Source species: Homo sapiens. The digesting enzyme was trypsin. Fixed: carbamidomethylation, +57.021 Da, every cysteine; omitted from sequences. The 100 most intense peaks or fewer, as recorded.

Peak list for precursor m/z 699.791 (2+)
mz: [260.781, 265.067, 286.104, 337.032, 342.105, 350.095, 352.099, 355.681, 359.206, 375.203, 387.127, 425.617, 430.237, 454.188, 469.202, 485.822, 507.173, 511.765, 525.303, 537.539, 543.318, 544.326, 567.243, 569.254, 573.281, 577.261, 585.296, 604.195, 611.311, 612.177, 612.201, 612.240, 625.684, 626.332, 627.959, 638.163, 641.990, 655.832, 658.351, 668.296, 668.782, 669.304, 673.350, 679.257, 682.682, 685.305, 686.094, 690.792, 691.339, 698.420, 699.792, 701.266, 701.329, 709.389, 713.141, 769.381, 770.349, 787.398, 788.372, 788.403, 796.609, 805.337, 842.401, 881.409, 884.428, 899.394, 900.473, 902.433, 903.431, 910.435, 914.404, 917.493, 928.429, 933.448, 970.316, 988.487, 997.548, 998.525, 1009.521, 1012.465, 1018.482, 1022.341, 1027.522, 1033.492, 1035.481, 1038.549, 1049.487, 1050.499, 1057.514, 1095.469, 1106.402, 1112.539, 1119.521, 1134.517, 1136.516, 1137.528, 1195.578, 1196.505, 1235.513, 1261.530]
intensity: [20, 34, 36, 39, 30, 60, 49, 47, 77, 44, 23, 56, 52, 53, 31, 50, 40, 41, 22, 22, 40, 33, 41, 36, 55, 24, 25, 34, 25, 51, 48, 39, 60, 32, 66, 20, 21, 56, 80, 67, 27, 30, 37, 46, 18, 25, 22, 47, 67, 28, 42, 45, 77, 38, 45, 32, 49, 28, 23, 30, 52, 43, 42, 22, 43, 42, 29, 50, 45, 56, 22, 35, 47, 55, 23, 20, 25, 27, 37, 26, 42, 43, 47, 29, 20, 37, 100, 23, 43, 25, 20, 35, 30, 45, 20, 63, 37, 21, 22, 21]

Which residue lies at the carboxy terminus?
S, serine.

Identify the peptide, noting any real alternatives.
#1 M[Oxidation]DSFDEDLARPS (secure, 99%)

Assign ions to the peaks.
b3-CH4SO+ 286.104 | b3+ 350.095 | y3+ 359.206 | y4+ 430.237 | y5+ 543.318 | b5+ 612.201 | y6+ 658.351 | precursor-H2O++ 690.792 | precursor++ 699.792 | y7-H2O+ 769.381 | y7+ 787.398 | y8-H2O+ 884.428 | y8+ 902.433 | y8+ M+1 903.431 | y9+ 1049.487 | y9+ M+1 1050.499 | y10+ 1136.516 | b10+ 1196.505

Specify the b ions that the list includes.
b3, b5 and b10.

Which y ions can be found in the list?
y3, y4, y5, y6, y7, y8, y9 and y10.